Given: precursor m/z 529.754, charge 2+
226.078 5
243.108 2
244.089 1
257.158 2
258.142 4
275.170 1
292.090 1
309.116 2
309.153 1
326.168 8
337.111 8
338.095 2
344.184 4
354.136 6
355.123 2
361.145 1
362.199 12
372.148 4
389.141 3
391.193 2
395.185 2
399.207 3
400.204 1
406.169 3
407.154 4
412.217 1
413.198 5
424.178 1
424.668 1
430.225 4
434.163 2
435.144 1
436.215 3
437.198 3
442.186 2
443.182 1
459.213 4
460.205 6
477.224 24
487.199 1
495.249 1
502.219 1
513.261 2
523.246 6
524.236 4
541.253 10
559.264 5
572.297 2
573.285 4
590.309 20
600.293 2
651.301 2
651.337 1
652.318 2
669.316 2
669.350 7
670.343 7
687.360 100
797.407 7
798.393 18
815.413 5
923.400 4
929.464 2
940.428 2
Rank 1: ENQPLDSQK [99%]
Mods: none
Chemical formula: C43H71N13O18
Calculated mass: 1057.5040 Da
Matched intensity: 76%
Bonds covered: 7 of 8
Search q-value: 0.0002
Observed mass: 1057.493 Da
Stretches of unproven order: Q8-K9
Peak labels: y2 = 275.170, y3 = 362.199, y4 = 477.224, y5 = 590.309, y6 = 687.360, y6++ = 344.184, y7 = 815.413, y8 = 929.464, b2 = 244.089, b3 = 372.148, y2-H2O = 257.158, y2-NH3 = 258.142, y4-H2O = 459.213, y4-NH3 = 460.205, y5-H2O = 572.297, y5-NH3 = 573.285, y6-H2O = 669.350, y6-NH3 = 670.343, y7-H2O = 797.407, y7-NH3 = 798.393, y7-H2O++ = 399.207, b2-H2O = 226.078, b3-H2O = 354.136, b3-NH3 = 355.123, internal NQ = 243.108, internal PLD = 326.168, internal PLDS = 413.198, internal PLDSQ = 541.253

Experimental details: Experimental condition: organism: Macaca fascicularis; material: sperm. Digestion protease: trypsin. Acquisition was done on timsTOF Pro.